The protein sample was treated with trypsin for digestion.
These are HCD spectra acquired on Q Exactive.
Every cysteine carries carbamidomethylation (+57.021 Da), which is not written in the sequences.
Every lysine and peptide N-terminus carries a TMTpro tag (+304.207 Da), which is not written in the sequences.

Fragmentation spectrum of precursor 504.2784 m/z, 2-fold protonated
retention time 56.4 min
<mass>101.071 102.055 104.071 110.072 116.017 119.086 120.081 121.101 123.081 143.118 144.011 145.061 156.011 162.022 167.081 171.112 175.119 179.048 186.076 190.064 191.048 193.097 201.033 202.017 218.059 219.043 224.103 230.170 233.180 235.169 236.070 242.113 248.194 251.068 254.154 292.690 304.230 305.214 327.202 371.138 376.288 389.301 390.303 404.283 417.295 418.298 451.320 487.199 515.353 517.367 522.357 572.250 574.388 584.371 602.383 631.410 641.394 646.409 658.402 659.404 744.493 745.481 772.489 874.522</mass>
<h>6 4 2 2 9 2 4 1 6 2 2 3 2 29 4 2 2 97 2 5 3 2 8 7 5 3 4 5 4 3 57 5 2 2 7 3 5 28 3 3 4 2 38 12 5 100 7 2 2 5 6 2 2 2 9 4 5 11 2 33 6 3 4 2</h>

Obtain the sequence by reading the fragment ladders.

Precursor neutral mass is 1006.542 Da (m/z 504.2784, charge state 2+).

From a start of one proton (1.007), the b ions read from the N-terminal end:
b1 418.298: +417.291 = L/I with the terminal +304.21
b2 515.353: +97.055 = P
b3 602.383: +87.030 = S
b4 659.404: +57.021 = G
b5 772.489: +113.085 = L/I
Beyond the last b ion, up to the whole peptide (MH+, less water): 217.05 = possibly C(+57.02) + G (order not shown)

That gives LPSGL(217.05 Da); these steps do not settle the rest. L = Leu or Ile.

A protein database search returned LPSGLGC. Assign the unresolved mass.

The gap of 217.05 is GC[Carbamidomethyl], calculated 217.052.
Its calculated mass is 1006.544 Da, and the precursor gives 1006.542.

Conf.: secure
Identified fragments:
418.298	b_1
179.048	y_1
236.070	y_2
390.303	a_1
659.404	b_4
305.214	intact tag
602.383	b_3
744.493	a_5
218.059	y_2-18
242.113	PSG internal
641.394	b_4-18
224.103	PSG-18 internal
772.489	b_5
631.410	a_4
145.061	SG internal
584.371	b_3-18
143.118	GL-28 internal
574.388	a_3
572.250	y_6-18
171.112	GL internal
515.353	b_2